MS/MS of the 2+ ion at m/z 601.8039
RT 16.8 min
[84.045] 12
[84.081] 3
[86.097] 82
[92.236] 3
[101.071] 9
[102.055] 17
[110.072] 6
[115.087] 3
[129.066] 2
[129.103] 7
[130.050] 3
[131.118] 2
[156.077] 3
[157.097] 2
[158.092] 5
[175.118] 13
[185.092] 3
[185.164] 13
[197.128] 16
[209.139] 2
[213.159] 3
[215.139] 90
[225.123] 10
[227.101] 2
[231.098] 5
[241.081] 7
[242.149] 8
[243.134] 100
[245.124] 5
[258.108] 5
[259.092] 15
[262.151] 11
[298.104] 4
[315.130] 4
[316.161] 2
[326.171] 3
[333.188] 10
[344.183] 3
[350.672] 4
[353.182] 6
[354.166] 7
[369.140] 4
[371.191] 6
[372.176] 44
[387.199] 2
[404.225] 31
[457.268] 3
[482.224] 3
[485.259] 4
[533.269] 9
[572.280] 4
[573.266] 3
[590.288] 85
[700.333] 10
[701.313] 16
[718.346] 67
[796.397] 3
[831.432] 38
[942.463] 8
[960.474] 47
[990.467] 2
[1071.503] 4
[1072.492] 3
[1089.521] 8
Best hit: LEELQGEAASR - 99%
Mods: none
Elemental formula: C49H83N15O20
Calculated mass: 1201.5939 Da
Error: -0.5 ppm
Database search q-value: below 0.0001
Taxon: Canis lupus
Assignments:
175.12  y1+
262.15  y2+
333.19  y3+
404.23  y4+
533.27  y5+
590.29  y6+
718.35  y7+
831.43  y8+
960.47  y9+
1089.52  y10+
243.13  b2+
372.18  b3+
485.26  b4+
158.09  y1-NH3+
245.12  y2-NH3+
316.16  y3-NH3+
387.20  y4-NH3+
572.28  y6-H2O+
573.27  y6-NH3+
700.33  y7-H2O+
350.67  y7-H2O++
942.46  y9-H2O+
1071.50  y10-H2O+
1072.49  y10-NH3+
225.12  b2-H2O+
354.17  b3-H2O+
215.14  a2+
344.18  a3+
457.27  a4+
231.10  int(EE-CO)
241.08  int(EE-H2O)
242.15  int(LQ)
258.11  int(GEA)
259.09  int(EE)
315.13  int(QGE)
353.18  int(ELQ-H2O)
371.19  int(ELQ)
84.05  E-H2O immonium
86.10  L/I immonium
101.07  Q immonium
102.06  E immonium

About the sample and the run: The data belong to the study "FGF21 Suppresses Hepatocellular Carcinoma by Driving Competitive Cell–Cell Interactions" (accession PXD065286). Species: Canis lupus familiaris. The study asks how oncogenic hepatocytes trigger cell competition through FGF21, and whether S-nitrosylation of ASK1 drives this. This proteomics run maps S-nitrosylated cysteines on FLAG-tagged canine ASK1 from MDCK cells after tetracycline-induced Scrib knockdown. MDCK cells with Tet-induced Scrib shRNA, biotin-switch assay, S-nitrosylated cysteines labelled with iodoTMT, anti-FLAG immunoprecipitation of ASK1, tryptic digestion, LC-MS/MS on Q Exactive. Peptides were produced with trypsin as the protease. Mass spectrometer used: Q Exactive.